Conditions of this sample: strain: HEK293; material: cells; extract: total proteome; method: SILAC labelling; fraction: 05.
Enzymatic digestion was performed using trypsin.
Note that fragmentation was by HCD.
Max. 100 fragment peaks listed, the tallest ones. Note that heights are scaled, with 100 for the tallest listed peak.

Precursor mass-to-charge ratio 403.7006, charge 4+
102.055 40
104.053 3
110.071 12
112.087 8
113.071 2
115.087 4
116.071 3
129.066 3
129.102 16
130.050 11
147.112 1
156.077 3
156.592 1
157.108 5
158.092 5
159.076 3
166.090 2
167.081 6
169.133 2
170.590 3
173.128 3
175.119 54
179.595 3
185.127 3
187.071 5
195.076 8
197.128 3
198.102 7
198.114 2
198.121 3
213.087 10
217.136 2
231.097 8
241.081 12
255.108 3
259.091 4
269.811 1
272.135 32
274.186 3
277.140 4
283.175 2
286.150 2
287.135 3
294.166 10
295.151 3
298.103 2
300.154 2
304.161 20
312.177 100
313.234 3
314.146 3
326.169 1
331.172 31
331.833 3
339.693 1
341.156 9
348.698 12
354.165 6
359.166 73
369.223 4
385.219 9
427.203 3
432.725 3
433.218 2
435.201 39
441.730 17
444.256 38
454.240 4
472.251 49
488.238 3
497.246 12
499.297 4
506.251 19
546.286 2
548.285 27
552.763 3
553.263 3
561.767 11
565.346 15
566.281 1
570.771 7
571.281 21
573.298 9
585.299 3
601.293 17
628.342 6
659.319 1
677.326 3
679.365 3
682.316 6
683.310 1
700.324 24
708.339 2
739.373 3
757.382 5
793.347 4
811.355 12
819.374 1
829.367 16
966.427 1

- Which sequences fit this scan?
  RDSLEEGELRDHR
Posterior probability: 0.99

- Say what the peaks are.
  175.119 is y1 +R | 312.177 is y2 +H | 156.592 is y2(2+) | 427.203 is y3 +D | 348.698 is y5(2+) +LR | 441.730 is y7(2+) +GE | 506.251 is y8(2+) +E | 570.771 is y9(2+) +E | 272.135 is b2 +RD | 359.166 is b3 +S | 472.251 is b4 +L | 601.293 is b5 +E | 157.108 is y1-18 | 158.092 is y1-17 | 294.166 is y2-18 | 295.151 is y2-17 | 566.281 is y4-17 | 679.365 is y5-17 | 339.693 is y5-18(2+) | 432.725 is y7-18(2+) | 433.218 is y7-17(2+) | 497.246 is y8-18(2+) | 561.767 is y9-18(2+) | 255.108 is b2-17 | 341.156 is b3-18 | 454.240 is b4-18 | 331.172 is a3 | 444.256 is a4 | 573.298 is a5 | 159.076 is int EG-28 | 187.071 is int EG | 231.097 is int EE-28 | 241.081 is int EE-18 | 259.091 is int EE | 300.154 is int GEL | 385.219 is int LRD | 102.055 is imm(E) | 110.071 is imm(H) | 112.087 is imm(R-17)

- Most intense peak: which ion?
  m/z 312.177 is labelled y2, which refers to the last 2 residues (HR), charge 1+.

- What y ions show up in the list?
  y1, y2, y3, y5, y7, y8 and y9.

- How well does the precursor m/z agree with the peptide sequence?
  Error in ppm: -1.7 (calculated m/z 403.7013).

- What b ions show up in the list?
  b2, b3, b4 and b5.